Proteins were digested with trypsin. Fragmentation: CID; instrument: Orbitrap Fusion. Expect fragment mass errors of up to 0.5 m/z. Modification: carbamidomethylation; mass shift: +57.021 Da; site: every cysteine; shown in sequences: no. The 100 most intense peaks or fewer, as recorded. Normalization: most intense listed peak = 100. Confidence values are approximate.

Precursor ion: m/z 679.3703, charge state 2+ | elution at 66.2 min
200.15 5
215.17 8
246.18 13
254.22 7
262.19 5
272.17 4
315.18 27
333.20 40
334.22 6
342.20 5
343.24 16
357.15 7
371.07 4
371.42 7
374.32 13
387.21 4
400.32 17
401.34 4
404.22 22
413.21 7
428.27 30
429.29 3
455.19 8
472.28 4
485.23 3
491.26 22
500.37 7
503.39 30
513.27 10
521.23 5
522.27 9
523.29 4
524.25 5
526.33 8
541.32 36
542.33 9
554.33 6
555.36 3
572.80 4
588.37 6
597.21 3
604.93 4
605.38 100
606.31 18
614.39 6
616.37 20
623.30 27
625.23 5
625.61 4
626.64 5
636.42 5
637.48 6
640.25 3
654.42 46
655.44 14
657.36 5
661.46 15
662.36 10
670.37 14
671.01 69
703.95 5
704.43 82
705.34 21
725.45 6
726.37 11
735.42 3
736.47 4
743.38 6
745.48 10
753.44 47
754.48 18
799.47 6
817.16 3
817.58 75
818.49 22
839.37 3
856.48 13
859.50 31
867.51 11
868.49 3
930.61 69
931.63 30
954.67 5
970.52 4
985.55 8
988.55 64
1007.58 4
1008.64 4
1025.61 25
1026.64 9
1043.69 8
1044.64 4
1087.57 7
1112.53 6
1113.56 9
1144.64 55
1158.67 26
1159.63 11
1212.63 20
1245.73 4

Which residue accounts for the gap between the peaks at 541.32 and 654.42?
The interval measures 113.10 and matches leucine or isoleucine (L/I), residue mass 113.08.

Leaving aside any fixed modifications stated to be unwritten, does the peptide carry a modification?
No, nothing to report.

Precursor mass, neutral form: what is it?
The m/z less the proton mass (1.00728), all multiplied by 2, is 1356.726 Da.

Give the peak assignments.
200.15 b2 | 246.18 y2 | 315.18 b3 | 333.20 y3 | 387.21 y4-17 | 400.32 a4 or y8-18^2 | 404.22 y4 | 428.27 b4 | 429.29 b4+i | 491.26 y5 | 513.27 a5 or y10-18^2 | 522.27 y10^2 | 524.25 b5-17 | 541.32 b5 | 542.33 b5+i | 588.37 y6-17 | 605.38 y6 | 606.31 y6+i | 636.42 b6-18 | 637.48 b6-17 | 654.42 b6 | 655.44 b6+i | 670.37 parent-18^2 | 704.43 y7 | 705.34 y7+i | 725.45 a7 | 735.42 b7-18 | 736.47 b7-17 | 753.44 b7 | 754.48 b7+i | 799.47 y8-18 | 817.58 y8 | 818.49 y8+i | 867.51 b8 | 868.49 b8+i | 930.61 y9 | 931.63 y9+i | 954.67 b9 | 1007.58 b10-18 | 1025.61 b10 | 1043.69 y10 | 1044.64 y10+i | 1112.53 b11 | 1158.67 y11 | 1159.63 y11+i

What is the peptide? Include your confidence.
AQDILLVNSASAR
Confidence in the match: high
Alternative assignments: none in contention